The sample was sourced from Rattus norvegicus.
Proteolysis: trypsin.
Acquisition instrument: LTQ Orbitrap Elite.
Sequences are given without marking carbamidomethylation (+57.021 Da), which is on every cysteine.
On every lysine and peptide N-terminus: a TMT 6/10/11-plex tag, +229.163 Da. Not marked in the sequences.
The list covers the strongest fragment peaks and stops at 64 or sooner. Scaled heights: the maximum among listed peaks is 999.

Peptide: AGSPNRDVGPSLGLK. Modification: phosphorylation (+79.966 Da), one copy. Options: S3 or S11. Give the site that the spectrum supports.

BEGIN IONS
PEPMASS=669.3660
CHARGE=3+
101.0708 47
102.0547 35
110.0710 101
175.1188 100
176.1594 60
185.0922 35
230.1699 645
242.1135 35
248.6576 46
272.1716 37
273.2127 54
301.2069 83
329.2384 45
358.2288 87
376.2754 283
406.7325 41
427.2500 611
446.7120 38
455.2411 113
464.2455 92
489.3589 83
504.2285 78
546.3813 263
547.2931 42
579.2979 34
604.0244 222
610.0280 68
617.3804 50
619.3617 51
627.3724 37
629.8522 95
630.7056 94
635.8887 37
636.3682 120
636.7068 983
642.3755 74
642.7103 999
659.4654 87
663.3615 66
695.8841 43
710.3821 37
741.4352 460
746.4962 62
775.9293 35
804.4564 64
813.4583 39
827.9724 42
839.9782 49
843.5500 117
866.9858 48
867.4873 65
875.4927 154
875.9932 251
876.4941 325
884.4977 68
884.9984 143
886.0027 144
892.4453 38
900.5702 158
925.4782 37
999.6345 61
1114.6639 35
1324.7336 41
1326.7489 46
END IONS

y12^2 at 741.4352, y6 at 843.5500 and y7 at 900.5702 will fit S3 but will not fit S11. The site is S3: AGS(+79.97)PNRDVGPSLGLK.

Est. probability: 99%
Explained peaks:
185.0922: int PS
230.1699: intact tag
242.1135: int GPS
273.2127: a1
301.2069: b1
358.2288: b2
376.2754: y1
427.2500: b3-H3PO4
446.7120: b6^2
455.2411: b7-H3PO4^2
489.3589: y2
504.2285: b7^2
546.3813: y3
627.3724: y10-NH3^2
635.8887: y10^2
636.7068: precursor-H3PO4^3
659.4654: y4
663.3615: precursor-H2O^3
710.3821: b13-H3PO4^2
741.4352: y12^2
746.4962: y5
804.4564: y14-H3PO4^2
843.5500: y6
900.5702: y7
999.6345: y8
1114.6639: y9